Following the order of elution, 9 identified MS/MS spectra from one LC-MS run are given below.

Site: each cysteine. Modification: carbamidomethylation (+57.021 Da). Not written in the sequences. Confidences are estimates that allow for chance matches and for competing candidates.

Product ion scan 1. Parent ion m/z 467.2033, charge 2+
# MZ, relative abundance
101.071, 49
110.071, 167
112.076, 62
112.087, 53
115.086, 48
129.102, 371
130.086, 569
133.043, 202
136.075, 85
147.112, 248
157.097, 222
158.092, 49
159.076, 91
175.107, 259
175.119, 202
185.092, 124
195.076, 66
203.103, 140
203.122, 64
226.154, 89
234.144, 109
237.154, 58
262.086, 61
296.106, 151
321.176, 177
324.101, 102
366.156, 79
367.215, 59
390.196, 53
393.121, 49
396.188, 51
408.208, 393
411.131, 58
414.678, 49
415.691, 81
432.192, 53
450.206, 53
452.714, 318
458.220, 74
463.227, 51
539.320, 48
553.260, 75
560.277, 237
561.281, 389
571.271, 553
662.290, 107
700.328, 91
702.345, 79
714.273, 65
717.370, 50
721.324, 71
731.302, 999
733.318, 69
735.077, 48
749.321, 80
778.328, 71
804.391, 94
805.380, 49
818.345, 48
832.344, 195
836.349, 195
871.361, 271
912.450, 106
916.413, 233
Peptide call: TTCYSSSK (firm)
Fragment annotation: y1 (147.112); y2 (234.144); y3 (321.176); y4 (408.208); y5 (571.271); y6 (731.302); y6^2 (366.156); y7 (832.344); b2 (203.103); y1-H2O (129.102); y1-NH3 (130.086); y4-H2O (390.196); y5-H2O (553.260); y6-NH3 (714.273); b2-H2O (185.092); a2 (175.107); internal-TC (262.086); internal-CY-CO (296.106); internal-CY (324.101); internal-CYS-H2O (393.121); internal-CYS (411.131); imm. C(cam) (133.043); imm. Y (136.075)

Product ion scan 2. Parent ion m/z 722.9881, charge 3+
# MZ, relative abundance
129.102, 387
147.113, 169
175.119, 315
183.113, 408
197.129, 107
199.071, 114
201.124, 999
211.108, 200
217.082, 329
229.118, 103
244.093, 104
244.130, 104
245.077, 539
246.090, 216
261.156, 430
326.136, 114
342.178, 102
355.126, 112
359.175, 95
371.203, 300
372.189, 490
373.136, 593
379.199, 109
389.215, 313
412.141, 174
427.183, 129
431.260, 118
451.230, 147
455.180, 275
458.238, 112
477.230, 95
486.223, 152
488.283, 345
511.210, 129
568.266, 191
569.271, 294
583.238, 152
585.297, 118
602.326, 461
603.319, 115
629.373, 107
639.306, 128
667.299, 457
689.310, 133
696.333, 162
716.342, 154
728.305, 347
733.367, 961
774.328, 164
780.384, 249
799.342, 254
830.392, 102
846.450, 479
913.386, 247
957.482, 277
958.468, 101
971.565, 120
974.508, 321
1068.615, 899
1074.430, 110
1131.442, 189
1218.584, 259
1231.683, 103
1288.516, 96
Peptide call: NCHVGVIVGTGCNACYTER (firm)
Fragment annotation: y1 (175.119); y5 (728.305); y6 (799.342); y7 (913.386); y11 (1288.516); b3 (412.141); b4 (511.210); b6 (667.299); b7 (780.384); a6 (639.306)
Probably co-isolated: EVDEQIMNVQNK (2+), giving y1 (147.113); b2 (229.118); y2 (261.156); y3 (389.215); y4 (488.283); y5 (602.326); y6 (733.367); y7 (846.450); y8 (974.508); y10 (1218.584)

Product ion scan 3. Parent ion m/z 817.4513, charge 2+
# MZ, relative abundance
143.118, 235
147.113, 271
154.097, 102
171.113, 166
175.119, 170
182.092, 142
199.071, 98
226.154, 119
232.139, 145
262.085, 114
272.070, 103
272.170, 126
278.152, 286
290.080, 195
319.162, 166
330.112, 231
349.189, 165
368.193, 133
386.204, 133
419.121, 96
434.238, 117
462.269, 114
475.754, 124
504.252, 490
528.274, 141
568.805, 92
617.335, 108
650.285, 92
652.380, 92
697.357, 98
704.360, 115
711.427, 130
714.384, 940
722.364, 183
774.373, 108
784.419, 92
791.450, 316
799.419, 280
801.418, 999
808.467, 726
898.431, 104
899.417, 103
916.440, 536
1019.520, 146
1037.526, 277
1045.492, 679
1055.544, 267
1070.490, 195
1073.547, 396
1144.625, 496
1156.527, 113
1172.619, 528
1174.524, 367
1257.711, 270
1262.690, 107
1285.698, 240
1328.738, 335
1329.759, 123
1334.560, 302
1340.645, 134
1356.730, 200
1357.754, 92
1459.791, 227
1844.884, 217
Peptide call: SQRPITTTTSVLAMK (firm)
Fragment annotation: y1 (147.113); y2 (278.152); y3 (349.189); y4 (462.269); y12 (1262.690); b7 (784.419); b10 (1073.547); b11 (1172.619); b12 (1285.698); b13 (1356.730); b2-NH3 (199.071); b8-H2O^2 (434.238); b10-H2O (1055.544); b10-H2O^2 (528.274); a11 (1144.625); a12 (1257.711); a13 (1328.738)
Probably co-isolated: GLECEEDSPIGSQGR (2+), giving b2 (171.113); y1 (175.119); y2 (232.139); y6 (617.335); y7 (714.384); y8 (801.418); y9 (916.440); y11 (1174.524); y12 (1334.560)

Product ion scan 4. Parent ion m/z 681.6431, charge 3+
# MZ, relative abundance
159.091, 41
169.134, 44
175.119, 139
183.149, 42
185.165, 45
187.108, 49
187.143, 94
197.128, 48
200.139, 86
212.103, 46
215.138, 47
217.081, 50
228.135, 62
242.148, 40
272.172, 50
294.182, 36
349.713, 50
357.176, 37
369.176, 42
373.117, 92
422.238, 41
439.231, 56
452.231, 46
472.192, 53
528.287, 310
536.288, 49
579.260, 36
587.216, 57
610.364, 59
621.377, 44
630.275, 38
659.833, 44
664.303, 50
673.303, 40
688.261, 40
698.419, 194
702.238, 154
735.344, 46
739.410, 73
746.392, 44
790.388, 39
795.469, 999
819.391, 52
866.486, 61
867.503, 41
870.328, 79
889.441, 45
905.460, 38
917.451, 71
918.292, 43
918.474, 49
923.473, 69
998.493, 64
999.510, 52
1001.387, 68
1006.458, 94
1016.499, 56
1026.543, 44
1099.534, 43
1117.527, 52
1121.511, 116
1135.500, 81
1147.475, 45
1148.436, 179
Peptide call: TDPDCVDDVCAPPVQNIK (good)
Fragment annotation: y6 (698.419); y6^2 (349.713); y7 (795.469); y9 (1026.543); b2 (217.081); b6 (688.261); internal-PPV (294.182); internal-PDC (373.117); internal-PPVQ (422.238); internal-PVQN (439.231); internal-PDCVD (587.216); internal-PDCVDD (702.238)

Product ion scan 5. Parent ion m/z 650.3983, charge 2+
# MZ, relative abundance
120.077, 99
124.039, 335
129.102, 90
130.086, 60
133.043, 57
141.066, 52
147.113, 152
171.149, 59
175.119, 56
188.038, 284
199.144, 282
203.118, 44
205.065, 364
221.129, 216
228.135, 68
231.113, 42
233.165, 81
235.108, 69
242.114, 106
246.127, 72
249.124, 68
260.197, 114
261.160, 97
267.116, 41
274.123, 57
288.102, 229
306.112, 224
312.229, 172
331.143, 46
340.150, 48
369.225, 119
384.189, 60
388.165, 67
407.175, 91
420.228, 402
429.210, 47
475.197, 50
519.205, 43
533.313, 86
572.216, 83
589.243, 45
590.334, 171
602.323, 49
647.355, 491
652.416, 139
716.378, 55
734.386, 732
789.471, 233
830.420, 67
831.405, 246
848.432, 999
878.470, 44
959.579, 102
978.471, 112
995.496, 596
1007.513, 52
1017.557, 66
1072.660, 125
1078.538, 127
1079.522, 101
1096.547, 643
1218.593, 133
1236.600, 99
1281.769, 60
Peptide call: QVLGIHGLIPPR (good)
Fragment annotation: y1 (175.119); y3 (369.225); y6 (652.416); y7 (789.471); y9 (959.579); y10 (1072.660); b2 (228.135)
Probably co-isolated: GM(+15.99)TFNSGGLCIK (2+), giving y1 (147.113); b2 (205.065); y2 (260.197); b3 (306.112); y3 (420.228); y4 (533.313); y5 (590.334); y6 (647.355); y7 (734.386); y8 (848.432); y9 (995.496); y10 (1096.547)

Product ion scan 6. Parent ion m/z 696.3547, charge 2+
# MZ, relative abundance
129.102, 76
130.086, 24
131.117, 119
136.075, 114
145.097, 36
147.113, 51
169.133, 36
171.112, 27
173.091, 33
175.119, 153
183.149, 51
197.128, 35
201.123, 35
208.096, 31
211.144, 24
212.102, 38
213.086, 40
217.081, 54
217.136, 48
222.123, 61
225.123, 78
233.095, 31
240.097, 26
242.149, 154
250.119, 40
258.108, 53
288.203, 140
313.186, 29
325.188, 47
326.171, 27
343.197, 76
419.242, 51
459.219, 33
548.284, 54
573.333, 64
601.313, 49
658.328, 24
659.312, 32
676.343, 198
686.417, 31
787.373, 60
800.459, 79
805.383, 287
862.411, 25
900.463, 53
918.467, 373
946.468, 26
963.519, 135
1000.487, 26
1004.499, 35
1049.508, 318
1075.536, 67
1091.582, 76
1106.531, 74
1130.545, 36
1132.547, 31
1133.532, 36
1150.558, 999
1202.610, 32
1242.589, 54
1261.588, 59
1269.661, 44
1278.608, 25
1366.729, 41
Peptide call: LQTMLEQEMIR (firm)
Fragment annotation: y1 (175.119); y2 (288.203); y3 (419.242); y4 (548.284); y5 (676.343); y6 (805.383); y7 (918.467); y8 (1049.508); y9 (1150.558); y10 (1278.608); b2 (242.149); b3 (343.197); y5-H2O (658.328); y5-NH3 (659.312); y6-H2O (787.373); y7-H2O (900.463); y9-H2O (1132.547); y9-NH3 (1133.532); y10-NH3 (1261.588); b2-NH3 (225.123); b3-H2O (325.188); b3-NH3 (326.171); internal-TM (233.095); internal-EQ-H2O (240.097); internal-EQ (258.108)
Probably co-isolated: TAQQYNLGLDLR (2+), giving b2 (173.091); y5 (573.333); y6 (686.417); y7 (800.459); y8 (963.519); y9 (1091.582)

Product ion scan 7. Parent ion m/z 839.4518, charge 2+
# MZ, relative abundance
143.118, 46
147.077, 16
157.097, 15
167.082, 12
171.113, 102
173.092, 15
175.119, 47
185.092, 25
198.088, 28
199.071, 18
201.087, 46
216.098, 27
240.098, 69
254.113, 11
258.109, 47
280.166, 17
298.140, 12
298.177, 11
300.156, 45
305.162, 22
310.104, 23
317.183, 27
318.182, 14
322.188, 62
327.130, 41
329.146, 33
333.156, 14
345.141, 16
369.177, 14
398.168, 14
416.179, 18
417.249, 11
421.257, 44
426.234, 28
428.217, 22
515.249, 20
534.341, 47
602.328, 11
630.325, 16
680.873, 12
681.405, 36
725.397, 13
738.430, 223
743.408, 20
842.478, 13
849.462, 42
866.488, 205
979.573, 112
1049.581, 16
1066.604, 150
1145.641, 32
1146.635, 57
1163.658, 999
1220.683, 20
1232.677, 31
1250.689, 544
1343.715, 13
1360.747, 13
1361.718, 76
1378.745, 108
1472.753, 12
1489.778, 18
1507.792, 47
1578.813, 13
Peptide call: VAEQSPSLQGFLVFR (firm)
Fragment annotation: y1 (175.119); y2 (322.188); y3 (421.257); y4 (534.341); y5 (681.405); y6 (738.430); y7 (866.488); y8 (979.573); y9 (1066.604); y10 (1163.658); y11 (1250.689); y12 (1378.745); y13 (1507.792); b2 (171.113); b3 (300.156); b4 (428.217); b5 (515.249); y2-NH3 (305.162); y7-NH3 (849.462); y9-NH3 (1049.581); y10-H2O (1145.641); y10-NH3 (1146.635); y11-H2O (1232.677); y12-H2O (1360.747); y12-NH3 (1361.718); y12-H2O^2 (680.873); y13-H2O (1489.778); a2 (143.118); internal-SP-CO (157.097); internal-SP-H2O (167.082); internal-AE-CO (173.092); internal-SP (185.092); internal-QS-H2O (198.088); internal-AE (201.087); internal-QS (216.098); internal-EQ-H2O (240.098); internal-EQ (258.109); internal-PSL-H2O (280.166); internal-PSL (298.177); internal-GFL (318.182); internal-EQS-H2O (327.130); internal-AEQ (329.146); internal-QGF (333.156); internal-EQS (345.141); internal-AEQS (416.179); internal-GFLV (417.249); internal-PSLQ (426.234); internal-PSLQGF (630.325)

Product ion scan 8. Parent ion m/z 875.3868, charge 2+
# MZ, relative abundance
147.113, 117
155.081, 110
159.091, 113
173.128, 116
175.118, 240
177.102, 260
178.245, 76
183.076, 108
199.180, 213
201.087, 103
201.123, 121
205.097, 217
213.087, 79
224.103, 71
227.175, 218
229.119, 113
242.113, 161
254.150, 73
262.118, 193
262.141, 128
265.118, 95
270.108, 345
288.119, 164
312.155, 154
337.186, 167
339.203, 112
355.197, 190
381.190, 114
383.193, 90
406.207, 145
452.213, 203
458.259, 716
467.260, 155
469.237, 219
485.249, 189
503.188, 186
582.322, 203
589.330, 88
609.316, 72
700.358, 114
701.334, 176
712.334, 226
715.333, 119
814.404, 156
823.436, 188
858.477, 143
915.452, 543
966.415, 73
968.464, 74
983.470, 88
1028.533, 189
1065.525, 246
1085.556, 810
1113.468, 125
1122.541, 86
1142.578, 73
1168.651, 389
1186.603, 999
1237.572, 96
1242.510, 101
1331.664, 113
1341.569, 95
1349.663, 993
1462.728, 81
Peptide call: GFGFVEFDDYDPVDK (firm)
Fragment annotation: y1 (147.113); y2 (262.141); y4 (458.259); y9 (1113.468); y10 (1242.510); y11 (1341.569); b2 (205.097); b3 (262.118); a2 (177.102)
Probably co-isolated: EASIYTGITLSEYFR (2+), giving y1 (175.118); b2 (201.087); b3 (288.119); y3 (485.249); y6 (814.404); y7 (915.452); y8 (1028.533); y9 (1085.556); y10 (1186.603); y11 (1349.663)

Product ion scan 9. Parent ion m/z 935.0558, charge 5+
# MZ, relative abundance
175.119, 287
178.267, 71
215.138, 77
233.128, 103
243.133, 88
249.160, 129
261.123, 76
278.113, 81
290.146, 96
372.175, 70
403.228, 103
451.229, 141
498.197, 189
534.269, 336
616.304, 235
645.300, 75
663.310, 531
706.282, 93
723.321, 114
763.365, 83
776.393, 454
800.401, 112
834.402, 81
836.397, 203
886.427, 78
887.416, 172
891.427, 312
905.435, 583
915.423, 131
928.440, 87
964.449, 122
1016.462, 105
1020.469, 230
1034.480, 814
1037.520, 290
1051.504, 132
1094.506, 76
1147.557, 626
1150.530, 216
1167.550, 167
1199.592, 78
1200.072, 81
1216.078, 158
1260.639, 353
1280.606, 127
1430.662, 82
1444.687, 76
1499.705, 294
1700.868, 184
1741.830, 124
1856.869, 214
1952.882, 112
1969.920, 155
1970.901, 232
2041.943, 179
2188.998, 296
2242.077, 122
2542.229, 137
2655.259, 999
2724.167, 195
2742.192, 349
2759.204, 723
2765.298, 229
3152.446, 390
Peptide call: YGYNPQLQFANGEAVPARPHNYHINNANPYLLEELEMLDR (good)
Fragment annotation: y1 (175.119); y2 (290.146); y3 (403.228); y4 (534.269); y5 (663.310); y6 (776.393); y7 (905.435); y8 (1034.480); y9 (1147.557); y10 (1260.639); b4 (498.197); b7 (836.397); b8 (964.449); b19^2 (1037.520); b39^3 (1499.705); y5-H2O (645.300); y7-H2O (887.416); y8-H2O (1016.462); b6-NH3 (706.282); b9-NH3 (1094.506); internal-LE-CO (215.138); internal-PY-CO (233.128); internal-LE (243.133); internal-PY (261.123); internal-YN (278.113); internal-LEE (372.175)

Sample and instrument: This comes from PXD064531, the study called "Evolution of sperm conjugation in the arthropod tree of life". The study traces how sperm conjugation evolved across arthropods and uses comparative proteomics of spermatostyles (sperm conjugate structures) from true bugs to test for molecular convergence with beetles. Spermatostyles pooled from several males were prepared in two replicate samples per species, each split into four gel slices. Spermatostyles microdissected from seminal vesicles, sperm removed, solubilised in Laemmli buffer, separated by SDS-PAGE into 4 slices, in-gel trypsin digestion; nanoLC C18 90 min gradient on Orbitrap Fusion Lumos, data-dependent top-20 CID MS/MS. The sample was digested using trypsin. The instrument was Orbitrap Fusion Lumos.